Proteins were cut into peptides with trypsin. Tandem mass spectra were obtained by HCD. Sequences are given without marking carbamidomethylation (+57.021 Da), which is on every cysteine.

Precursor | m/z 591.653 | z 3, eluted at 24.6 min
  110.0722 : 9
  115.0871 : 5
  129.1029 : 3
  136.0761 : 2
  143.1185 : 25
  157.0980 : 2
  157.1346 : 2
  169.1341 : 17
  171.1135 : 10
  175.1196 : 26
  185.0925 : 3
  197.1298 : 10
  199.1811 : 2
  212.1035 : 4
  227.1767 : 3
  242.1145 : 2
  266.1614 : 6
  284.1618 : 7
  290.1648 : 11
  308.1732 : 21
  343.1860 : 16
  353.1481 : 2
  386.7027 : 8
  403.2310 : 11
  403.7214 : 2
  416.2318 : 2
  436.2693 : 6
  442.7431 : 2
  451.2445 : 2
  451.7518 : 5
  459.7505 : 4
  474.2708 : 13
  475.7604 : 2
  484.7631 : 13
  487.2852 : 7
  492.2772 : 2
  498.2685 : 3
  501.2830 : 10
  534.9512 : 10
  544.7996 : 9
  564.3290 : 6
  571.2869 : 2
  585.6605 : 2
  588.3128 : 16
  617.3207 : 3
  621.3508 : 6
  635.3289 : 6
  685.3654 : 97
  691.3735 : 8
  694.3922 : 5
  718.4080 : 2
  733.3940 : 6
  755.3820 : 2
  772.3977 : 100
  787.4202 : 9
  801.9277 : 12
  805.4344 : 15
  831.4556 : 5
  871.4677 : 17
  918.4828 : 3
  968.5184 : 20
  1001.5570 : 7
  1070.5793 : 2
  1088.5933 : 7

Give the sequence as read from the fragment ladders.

A neutral mass of 1771.937 Da follows from the precursor at m/z 591.653 with charge 3+.

y series (read from the C-terminus; start 19.018, water plus a proton):
y1 175.1196: +156.1018 = R
y3 403.2310: +228.1114 = possibly D + L/I, or E + V, or M + P (order not shown)
y4 474.2708: +71.0398 = A
y5 588.3128: +114.0420 = N
y6 685.3654: +97.0526 = P
y7 772.3977: +87.0323 = S
y8 871.4677: +99.0700 = V
y9 968.5184: +97.0507 = P
MH+ - last y ion: 804.43 = an open gap

b ions, from the N-terminus, starting at a proton (1.007):
b2 171.1135: +170.1062 = possibly A + V, or G + L/I (order not shown)
b3 308.1732: +137.0597 = H
b4 436.2693: +128.0961 = K
b5 564.3290: +128.0597 = Q
b6 621.3508: +57.0218 = G
b7 718.4080: +97.0572 = P
b8 805.4344: +87.0264 = S
b10 1001.5570: +196.1226 = possibly P + V (order not shown)
b11 1088.5933: +87.0363 = S

Together the steps give [170.1062 Da]HKQGPSPVSPNA[228.1114 Da]R, with each open stretch written as its mass.

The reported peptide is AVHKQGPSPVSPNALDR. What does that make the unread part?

170.1062 = AV (calculated 170.106)
228.1114 = LD (calculated 228.111)
Total: 1771.933 Da calculated, 1771.937 Da from the precursor.

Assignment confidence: high
Ions assigned: immonium H 110.0722, a2 143.1185, internal-PS-CO 157.0980, internal-PV-CO 169.1341, b2 171.1135, y1 175.1196, internal-PS 185.0925, internal-PV 197.1298, internal-PN 212.1035, internal-GPS 242.1145, internal-HK 266.1614, internal-SPV 284.1618, b3-H2O 290.1648, b3 308.1732, y6++ 343.1860, y7++ 386.7027, y3 403.2310, b4 436.2693, b9-H2O++ 442.7431, internal-HKQG 451.2445, b9++ 451.7518, y4 474.2708, y9-H2O++ 475.7604, y9++ 484.7631, b10-H2O++ 492.2772, b10++ 501.2830, y15+++ 534.9512, b11++ 544.7996, b5 564.3290, y5-NH3 571.2869, y5 588.3128, b6 621.3508, y6 685.3654, b7 718.4080, y14++ 733.3940, y7 772.3977, b8-H2O 787.4202, y15++ 801.9277, b8 805.4344, y8 871.4677, y9 968.5184, b10 1001.5570, b11-H2O 1070.5793, b11 1088.5933